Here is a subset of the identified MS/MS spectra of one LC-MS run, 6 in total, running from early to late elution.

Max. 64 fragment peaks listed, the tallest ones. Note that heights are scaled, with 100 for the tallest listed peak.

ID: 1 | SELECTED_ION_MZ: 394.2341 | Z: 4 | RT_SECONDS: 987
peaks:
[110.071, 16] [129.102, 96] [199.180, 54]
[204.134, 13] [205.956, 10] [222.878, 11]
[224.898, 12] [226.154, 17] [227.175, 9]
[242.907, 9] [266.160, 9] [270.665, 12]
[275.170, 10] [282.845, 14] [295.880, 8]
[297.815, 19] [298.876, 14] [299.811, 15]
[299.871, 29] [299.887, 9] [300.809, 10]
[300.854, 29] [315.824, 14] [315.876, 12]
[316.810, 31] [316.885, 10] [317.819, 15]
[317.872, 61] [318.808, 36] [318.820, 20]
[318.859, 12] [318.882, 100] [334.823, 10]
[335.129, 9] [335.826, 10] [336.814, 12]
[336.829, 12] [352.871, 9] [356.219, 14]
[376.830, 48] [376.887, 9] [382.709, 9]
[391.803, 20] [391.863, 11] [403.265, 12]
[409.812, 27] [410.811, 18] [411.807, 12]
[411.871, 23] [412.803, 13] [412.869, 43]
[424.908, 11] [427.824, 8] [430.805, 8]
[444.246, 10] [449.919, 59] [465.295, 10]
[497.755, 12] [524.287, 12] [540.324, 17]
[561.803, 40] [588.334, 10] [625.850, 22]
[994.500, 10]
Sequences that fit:
  LLPKKTESHHKAKG: 0.99
Modifications: none; Mass error: -1.7 ppm; Matched intensity: 24%; Cleavages seen: 9 of 13
Assignments:
204.134,y2 +KG
275.170,y3 +A
403.265,y4 +K
540.324,y5 +H
270.665,y5(2+)
382.709,y7(2+) +SH
994.500,y9 +TE
497.755,y9(2+)
561.803,y10(2+) +K
625.850,y11(2+) +K
449.919,y12(3+) +P
227.175,b2 +LL
199.180,a2
465.295,int(HKAK)
110.071,imm(H)

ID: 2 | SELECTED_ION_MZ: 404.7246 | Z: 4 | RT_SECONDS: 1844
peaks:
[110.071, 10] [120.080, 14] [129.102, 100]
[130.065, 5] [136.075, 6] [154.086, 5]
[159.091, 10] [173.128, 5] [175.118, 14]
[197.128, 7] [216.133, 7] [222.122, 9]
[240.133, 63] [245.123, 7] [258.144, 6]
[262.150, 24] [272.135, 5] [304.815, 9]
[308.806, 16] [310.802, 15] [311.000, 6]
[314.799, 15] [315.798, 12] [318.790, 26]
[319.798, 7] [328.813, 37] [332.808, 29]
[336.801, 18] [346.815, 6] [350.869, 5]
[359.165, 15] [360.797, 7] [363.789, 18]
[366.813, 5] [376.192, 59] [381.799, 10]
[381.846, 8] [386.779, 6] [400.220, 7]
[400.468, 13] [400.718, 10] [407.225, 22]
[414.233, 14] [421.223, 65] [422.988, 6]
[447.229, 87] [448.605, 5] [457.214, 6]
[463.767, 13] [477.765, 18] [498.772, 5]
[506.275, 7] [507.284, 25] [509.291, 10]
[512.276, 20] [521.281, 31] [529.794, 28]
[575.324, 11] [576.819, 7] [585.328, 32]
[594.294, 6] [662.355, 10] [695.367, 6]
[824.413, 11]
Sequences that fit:
  NRRVWELSKANSR: 0.99
Modifications: none; Mass error: -0.6 ppm; Matched intensity: 44%; Cleavages seen: 7 of 12; Source protein: Antithrombin-III (SERPINC1, P01008); Residues: 77-89
Assignments:
175.118,y1 +R
262.150,y2 +S
376.192,y3 +N
447.229,y4 +A
575.324,y5 +K
662.355,y6 +S
421.223,b6(2+)
477.765,b7(2+) +L
521.281,b8(2+) +S
585.328,b9(2+) +K
414.233,b10(3+) +A
245.123,y2-NH3
359.165,y3-NH3
509.291,b4-NH3
695.367,b5-NH3
824.413,b6-NH3
512.276,b8-H2O(2+)
576.819,b9-NH3(2+)
400.220,p-H2O(4+)
400.468,p-NH3(4+)
216.133,int(SK)
159.091,imm(W)
400.718,p-NH3(4+) iso1

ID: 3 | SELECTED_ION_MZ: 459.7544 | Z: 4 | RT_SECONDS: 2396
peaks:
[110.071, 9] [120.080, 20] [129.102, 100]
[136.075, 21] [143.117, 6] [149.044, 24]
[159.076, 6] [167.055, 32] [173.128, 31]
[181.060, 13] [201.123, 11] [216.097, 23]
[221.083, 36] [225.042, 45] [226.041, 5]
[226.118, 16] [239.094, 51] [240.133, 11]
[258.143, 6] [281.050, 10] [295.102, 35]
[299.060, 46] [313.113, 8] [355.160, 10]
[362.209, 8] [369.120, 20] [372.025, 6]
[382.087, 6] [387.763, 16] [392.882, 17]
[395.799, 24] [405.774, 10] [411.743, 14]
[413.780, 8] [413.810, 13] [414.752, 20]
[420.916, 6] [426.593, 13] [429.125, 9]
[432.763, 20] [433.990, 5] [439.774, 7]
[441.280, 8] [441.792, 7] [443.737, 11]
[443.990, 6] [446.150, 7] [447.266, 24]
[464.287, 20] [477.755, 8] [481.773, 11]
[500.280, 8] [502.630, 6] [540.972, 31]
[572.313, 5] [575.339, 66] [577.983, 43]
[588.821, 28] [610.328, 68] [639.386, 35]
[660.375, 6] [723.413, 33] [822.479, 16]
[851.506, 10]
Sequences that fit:
  SQDDIKGIQKLYGKRS: 0.99
Modifications: none; Mass error: -0.9 ppm; Matched intensity: 31%; Cleavages seen: 9 of 15; Source protein: Matrilysin (MMP7, P09237); Residues: 247-262
Assignments:
447.266,y4
610.328,y5 +Y
723.413,y6 +L
362.209,y6(2+)
851.506,y7 +K
575.339,y10(2+) +GIQ
639.386,y11(2+) +K
426.593,y11(3+)
464.287,y12(3+) +I
502.630,y13(3+) +D
540.972,y14(3+) +D
216.097,b2 +SQ
446.150,b4 +DD
481.773,y8-NH3(2+)
313.113,b3-H2O
429.125,b4-NH3
136.075,imm(Y)

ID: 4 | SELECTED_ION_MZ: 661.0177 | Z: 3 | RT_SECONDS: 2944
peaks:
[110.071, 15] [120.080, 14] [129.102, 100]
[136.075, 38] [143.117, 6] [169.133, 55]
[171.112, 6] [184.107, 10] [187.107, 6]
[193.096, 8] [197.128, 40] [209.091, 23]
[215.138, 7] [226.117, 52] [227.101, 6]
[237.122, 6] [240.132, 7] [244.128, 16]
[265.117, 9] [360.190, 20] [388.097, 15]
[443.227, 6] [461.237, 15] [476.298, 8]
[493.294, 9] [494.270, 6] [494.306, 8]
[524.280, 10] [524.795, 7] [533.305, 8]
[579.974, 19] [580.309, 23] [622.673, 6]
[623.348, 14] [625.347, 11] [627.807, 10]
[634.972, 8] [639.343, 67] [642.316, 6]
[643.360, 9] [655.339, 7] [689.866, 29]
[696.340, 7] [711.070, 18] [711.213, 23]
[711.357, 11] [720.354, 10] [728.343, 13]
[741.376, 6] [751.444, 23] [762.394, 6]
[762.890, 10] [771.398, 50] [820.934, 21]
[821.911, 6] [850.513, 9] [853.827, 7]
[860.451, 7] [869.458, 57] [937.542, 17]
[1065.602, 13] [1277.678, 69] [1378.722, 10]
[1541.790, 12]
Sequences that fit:
  DKPVYTPDQSVKVRVYS: 0.99
Modifications: none; Mass error: -0.2 ppm; Matched intensity: 66%; Cleavages seen: 12 of 16; Source protein: Complement C5 (C5, P01031); Residues: 131-147
Assignments:
524.280,y4
623.348,y5 +V
751.444,y6 +K
850.513,y7 +V
937.542,y8 +S
1065.602,y9 +Q
533.305,y9(2+)
1277.678,y11 +PD
639.343,y11(2+)
1378.722,y12 +T
689.866,y12(2+)
1541.790,y13 +Y
771.398,y13(2+)
820.934,y14(2+) +V
869.458,y15(2+) +P
579.974,y15(3+)
622.673,y16(3+) +K
244.128,b2 +DK
524.795,y9-NH3(2+)
762.394,y13-H2O(2+)
762.890,y13-NH3(2+)
860.451,y15-H2O(2+)
226.117,b2-H2O
227.101,b2-NH3
655.339,p-NH3(3+)
169.133,int(PV-CO)
187.107,int(SV)
197.128,int(PV)
237.122,int(YT-CO)
265.117,int(YT)
360.190,int(PVY)
461.237,int(PVYT)
136.075,imm(Y)
580.309,y15(3+) iso1

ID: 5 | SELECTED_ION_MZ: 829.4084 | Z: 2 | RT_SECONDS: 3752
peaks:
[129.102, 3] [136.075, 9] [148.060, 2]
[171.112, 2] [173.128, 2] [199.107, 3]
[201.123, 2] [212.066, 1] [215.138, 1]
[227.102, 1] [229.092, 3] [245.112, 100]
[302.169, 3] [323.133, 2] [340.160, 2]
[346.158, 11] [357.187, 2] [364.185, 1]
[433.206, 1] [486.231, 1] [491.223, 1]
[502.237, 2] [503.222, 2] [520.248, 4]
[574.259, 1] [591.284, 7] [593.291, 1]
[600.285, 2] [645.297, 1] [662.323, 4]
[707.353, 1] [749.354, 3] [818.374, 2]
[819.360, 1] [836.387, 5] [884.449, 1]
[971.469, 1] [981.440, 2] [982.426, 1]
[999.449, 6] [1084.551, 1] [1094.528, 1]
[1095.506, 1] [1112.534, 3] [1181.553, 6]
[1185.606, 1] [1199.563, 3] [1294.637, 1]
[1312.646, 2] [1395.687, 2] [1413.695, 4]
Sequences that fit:
  NNKYAASSYLSLTPE: 0.99
Modifications: none; Mass error: +1.6 ppm; Matched intensity: 94%; Cleavages seen: 13 of 14
Assignments:
148.060,y1 +E
245.112,y2 +P
346.158,y3 +T
229.092,b2 +NN
357.187,b3 +K
520.248,b4 +Y
591.284,b5 +A
662.323,b6 +A
749.354,b7 +S
836.387,b8 +S
999.449,b9 +Y
1112.534,b10 +L
1199.563,b11 +S
600.285,b11(2+)
1312.646,b12 +L
1413.695,b13 +T
707.353,b13(2+)
227.102,y2-H2O
212.066,b2-NH3
340.160,b3-NH3
502.237,b4-H2O
503.222,b4-NH3
574.259,b5-NH3
645.297,b6-NH3
818.374,b8-H2O
819.360,b8-NH3
981.440,b9-H2O
982.426,b9-NH3
491.223,b9-H2O(2+)
1094.528,b10-H2O
1095.506,b10-NH3
1181.553,b11-H2O
1294.637,b12-H2O
1395.687,b13-H2O
171.112,int(TP-CO)
173.128,int(LS-CO)
199.107,int(TP)
201.123,int(LS)
215.138,int(LT)
302.169,int(SLT)
364.185,int(SYL)
136.075,imm(Y)

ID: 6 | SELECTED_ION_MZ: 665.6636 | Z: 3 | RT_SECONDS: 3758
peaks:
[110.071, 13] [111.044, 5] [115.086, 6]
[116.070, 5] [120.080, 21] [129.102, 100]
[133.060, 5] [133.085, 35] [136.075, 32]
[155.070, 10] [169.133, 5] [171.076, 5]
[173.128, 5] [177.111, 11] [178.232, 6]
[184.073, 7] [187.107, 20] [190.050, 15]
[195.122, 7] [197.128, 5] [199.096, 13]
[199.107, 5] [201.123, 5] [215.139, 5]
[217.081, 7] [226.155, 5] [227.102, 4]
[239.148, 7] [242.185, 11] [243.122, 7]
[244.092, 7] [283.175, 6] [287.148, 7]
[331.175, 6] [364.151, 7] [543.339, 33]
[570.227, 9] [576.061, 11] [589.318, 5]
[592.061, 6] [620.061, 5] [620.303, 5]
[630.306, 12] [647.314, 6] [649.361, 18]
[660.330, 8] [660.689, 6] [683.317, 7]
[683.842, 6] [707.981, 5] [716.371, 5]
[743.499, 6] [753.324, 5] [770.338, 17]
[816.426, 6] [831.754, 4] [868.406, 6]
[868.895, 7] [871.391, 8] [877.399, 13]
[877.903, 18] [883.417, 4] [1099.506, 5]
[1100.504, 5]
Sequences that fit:
  LKTDFYKDLTSLGHNEN: 0.90
Modifications: none; Mass error: -2.8 ppm; Matched intensity: 29%; Cleavages seen: 7 of 16; Source protein: Complement component C6 (C6, P13671); Residues: 250-266
Assignments:
133.060,y1 +N
570.227,y5
683.317,y6 +L
770.338,y7 +S
871.391,y8 +T
1099.506,y10 +DL
877.399,y15(2+)
242.185,b2 +LK
244.092,y2-H2O
753.324,y7-NH3
868.406,y15-H2O(2+)
868.895,y15-NH3(2+)
364.151,int(TDF)
110.071,imm(H)
120.080,imm(F)
136.075,imm(Y)
877.903,y15(2+) iso1
1100.504,y10 iso1

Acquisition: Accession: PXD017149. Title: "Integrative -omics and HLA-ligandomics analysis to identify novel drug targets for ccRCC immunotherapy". The sample was taken from Homo sapiens. Experimental condition: material: tumor tissue; clinical group: clear cell renal cell carcinoma; extract: HLA class II peptides (Tü39 and L243 immunoprecipitation). No protease digestion was performed before the peptides were measured. Fragment spectra were generated by HCD and measured on LTQ Orbitrap.